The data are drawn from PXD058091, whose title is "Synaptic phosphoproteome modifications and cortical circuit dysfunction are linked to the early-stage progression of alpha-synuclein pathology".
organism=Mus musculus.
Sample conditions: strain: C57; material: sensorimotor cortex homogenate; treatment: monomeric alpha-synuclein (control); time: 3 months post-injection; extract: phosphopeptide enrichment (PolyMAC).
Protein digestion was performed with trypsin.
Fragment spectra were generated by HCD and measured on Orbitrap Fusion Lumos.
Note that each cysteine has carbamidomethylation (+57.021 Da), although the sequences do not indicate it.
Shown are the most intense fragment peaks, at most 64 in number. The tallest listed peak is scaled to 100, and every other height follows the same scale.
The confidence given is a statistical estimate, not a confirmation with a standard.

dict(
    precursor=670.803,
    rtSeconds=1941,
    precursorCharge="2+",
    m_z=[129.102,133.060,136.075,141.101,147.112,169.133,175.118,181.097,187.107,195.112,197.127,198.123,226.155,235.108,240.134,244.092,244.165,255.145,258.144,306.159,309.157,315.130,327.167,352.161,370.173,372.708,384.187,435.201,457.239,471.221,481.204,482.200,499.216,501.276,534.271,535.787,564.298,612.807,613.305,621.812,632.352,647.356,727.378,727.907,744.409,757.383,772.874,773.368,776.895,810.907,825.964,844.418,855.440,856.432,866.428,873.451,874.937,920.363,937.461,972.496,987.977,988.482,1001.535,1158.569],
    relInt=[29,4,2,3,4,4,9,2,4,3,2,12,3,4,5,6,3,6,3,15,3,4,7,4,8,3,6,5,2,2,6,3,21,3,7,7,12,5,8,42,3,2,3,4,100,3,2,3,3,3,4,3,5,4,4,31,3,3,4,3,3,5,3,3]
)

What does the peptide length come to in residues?
It contains 11 residues.

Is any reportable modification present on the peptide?
Yes, list phosphorylation on S3.

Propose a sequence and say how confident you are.
DGS[+79.9663]KEPIVEMR
Estimated probability: 99%

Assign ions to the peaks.
175.118 (y1 +R), 306.159 (y2 +M), 435.201 (y3 +E), 534.271 (y4 +V), 647.356 (y5 +I), 744.409 (y6 +P), 372.708 (y6^2+), 873.451 (y7 +E), 501.276 (y8^2+ +K), 727.378 (y6-17), 855.440 (y7-18), 535.787 (y9-98^2+), 564.298 (y10-98^2+), 370.173 (b4-98), 499.216 (b5-98), 937.461 (b9-98), 621.812 (p-98^2+), 240.134 (internal KE-18), 258.144 (internal KE)

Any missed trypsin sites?
1, located after K4.